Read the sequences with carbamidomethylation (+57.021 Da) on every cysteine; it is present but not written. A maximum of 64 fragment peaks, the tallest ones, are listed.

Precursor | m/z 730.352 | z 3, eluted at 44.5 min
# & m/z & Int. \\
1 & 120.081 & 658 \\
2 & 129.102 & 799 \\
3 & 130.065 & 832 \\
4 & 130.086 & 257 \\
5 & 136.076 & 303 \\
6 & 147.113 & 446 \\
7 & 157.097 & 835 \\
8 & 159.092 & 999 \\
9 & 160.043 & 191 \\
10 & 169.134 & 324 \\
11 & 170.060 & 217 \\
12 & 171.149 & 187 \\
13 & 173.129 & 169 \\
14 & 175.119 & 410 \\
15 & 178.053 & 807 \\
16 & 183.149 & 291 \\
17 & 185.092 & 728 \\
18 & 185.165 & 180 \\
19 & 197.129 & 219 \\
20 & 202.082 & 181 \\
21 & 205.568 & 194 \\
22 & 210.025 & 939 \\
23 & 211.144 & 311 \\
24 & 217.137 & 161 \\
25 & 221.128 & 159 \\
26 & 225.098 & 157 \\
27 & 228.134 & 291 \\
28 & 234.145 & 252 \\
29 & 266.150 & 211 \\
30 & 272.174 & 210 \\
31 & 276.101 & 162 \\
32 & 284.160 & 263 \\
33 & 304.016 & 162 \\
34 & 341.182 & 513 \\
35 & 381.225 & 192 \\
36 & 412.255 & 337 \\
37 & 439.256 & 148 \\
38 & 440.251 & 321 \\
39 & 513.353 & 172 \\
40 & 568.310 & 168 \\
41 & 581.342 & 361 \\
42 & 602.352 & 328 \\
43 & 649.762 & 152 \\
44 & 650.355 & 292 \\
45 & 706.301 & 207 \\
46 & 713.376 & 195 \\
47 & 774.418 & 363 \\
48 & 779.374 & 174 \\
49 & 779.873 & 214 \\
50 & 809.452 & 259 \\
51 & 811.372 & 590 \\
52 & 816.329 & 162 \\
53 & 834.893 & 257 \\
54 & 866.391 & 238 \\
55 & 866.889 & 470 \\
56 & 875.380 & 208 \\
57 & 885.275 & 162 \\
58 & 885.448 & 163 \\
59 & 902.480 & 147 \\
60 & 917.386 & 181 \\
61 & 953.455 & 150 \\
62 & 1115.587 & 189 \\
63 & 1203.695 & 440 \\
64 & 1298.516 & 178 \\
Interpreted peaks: 157.097 a2, 129.102 y1-H2O, 185.092 b2, 120.081 immonium F, 811.372 y14++, 341.182 b4, 866.889 y15-NH3++, 147.113 y1, 412.255 a5, 440.251 b5, 284.160 b3, 130.086 y1-NH3, 234.145 y2, 866.391 y15-H2O++, 779.873 y14-CH4SO++ iso1, 266.150 b3-H2O, 706.301 y12++, 917.386 y8, 1298.516 y11, 779.374 y14-CH4SO++, 568.310 b6, 276.101 int AGM(ox), 649.762 y11++, 953.455 y17++, 439.256 int PILN(deam)
Ranked matches:
1) SPVGVQPILN(deam)EHTFCAGM(ox)SK, probability 95%
Mods: deamidation on N10 and oxidation on M18
Elemental formula: C94H149N25O31S2
Calculated mass: 2188.0293 Da
Intensity explained: 42%
Bonds covered: 10 of 19
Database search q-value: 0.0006
Source protein: Haptoglobin (HP, P00738)
Residues: 326-345
Precursor neutral mass: 2188.034 Da
Order not shown by the fragments: S1-P2, P7-I8, N10-H12, T13-M18

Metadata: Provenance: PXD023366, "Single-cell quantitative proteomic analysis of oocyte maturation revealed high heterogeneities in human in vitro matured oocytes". Sample: Homo sapiens. Conditions of this sample: material: oocyte (single cell); time: germinal vesicle stage; treatment: none (immature). The digest was prepared with trypsin. Measured on Q Exactive HF (HCD).